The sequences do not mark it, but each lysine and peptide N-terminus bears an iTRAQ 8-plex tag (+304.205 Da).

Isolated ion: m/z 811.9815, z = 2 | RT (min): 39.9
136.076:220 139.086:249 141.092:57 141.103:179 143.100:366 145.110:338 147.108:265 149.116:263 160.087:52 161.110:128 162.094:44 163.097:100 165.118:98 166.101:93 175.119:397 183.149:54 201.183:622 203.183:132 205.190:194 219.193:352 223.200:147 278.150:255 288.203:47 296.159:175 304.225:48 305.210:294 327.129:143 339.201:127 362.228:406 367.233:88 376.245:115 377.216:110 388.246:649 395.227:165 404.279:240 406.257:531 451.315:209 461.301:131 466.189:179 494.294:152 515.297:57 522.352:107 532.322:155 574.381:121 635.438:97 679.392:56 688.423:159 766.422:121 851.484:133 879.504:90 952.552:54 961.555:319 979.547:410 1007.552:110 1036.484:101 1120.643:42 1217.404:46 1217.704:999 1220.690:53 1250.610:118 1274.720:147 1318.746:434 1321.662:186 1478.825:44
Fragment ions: 175.119 -> y1, 288.203 -> y2, 532.322 -> y4, 679.392 -> y5, 766.422 -> y6, 879.504 -> y7, 1007.552 -> y8, 1120.643 -> y9, 1217.704 -> y10, 406.257 -> b1, 515.297 -> y4-NH3, 1318.746 -> b9-NH3, 339.201 -> int PLQ, 305.210 -> cleaved tag
Peptide: TPLQLSFPFLR (prob. 99%)
Formula: C71[13C]7H123N18[15N]O18; Precursor mass error: -0.9 ppm; Share of listed intensity explained: 28%; Bonds covered: 9 of 10; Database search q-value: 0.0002; Protein: Cold shock domain containing C2 (A0A3Q1FEJ2); Location: 21-31; Observed mass: 1621.948 Da; Order not fixed by the main ion series: P8-F9

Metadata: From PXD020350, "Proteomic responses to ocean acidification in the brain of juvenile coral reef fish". Sample source (organism): Acanthochromis polyacanthus. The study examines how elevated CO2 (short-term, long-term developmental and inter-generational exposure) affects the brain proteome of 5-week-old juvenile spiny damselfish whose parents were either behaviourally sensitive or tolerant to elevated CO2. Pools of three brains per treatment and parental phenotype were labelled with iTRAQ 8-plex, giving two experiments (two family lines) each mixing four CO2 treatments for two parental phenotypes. The sample: material: whole brain; time: juvenile, 5 weeks old; extract: protein, tryptic peptides, SCX fractionated; mixed channels: control and elevated CO2 (short-term, long-term, inter-generational) for sensitive and tolerant parental phenotypes. Digestion: trypsin. Data acquired on Q Exactive HF.